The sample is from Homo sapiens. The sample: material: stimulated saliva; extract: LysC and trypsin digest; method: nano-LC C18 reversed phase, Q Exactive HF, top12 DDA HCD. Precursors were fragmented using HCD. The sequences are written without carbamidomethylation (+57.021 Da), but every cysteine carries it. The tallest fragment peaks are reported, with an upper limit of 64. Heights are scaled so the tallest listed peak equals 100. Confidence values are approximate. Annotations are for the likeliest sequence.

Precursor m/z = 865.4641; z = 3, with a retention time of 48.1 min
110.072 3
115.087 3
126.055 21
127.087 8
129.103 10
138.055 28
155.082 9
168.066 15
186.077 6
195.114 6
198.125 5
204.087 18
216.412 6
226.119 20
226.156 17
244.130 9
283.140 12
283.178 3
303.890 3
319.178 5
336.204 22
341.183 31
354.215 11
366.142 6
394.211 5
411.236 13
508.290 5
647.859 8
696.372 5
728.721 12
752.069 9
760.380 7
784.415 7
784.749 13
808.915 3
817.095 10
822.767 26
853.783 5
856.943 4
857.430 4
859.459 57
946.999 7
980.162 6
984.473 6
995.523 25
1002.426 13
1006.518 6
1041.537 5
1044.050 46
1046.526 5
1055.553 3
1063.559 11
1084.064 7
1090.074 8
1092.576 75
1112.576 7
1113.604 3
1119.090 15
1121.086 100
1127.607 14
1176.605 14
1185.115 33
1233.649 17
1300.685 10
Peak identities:
* 127.087 = internal GP-CO
* 155.082 = internal GP
* 195.114 = internal PP
* 226.119 = y2-H2O
* 226.156 = b2
* 244.130 = y2
* 283.140 = internal PQG
* 336.204 = b3-H2O
* 341.183 = y3
* 354.215 = b3
* 394.211 = b4-NH3
* 411.236 = b4
* 508.290 = b5
* 647.859 = b13++
* 822.767 = y24+++
* 859.459 = prec-H2O+++
* 946.999 = y18++
* 995.523 = y19++
* 1044.050 = y20++
* 1084.064 = y21-NH3++
* 1092.576 = y21++
* 1112.576 = y22-NH3++
* 1119.090 = b22-NH3++
* 1121.086 = y22++
* 1127.607 = b22++
* 1176.605 = y23-NH3++
* 1185.115 = y23++
* 1233.649 = y24++
* 1300.685 = y12
Sequence: KPQGPPPPPQGGRPPRPAQGQQPPQ
Estimated confidence: 99%
Next best: none in contention
Modified residues: none; Elemental formula: C114H180N38O32; Calculated monoisotopic mass: 2593.3626 Da; Precursor mass error: +3.0 ppm; Source protein: Basic salivary proline-rich protein 4 (PRB4, P10163); Residues: 286-310; Taxon: Homo sapiens; Measured neutral mass: 2593.370 Da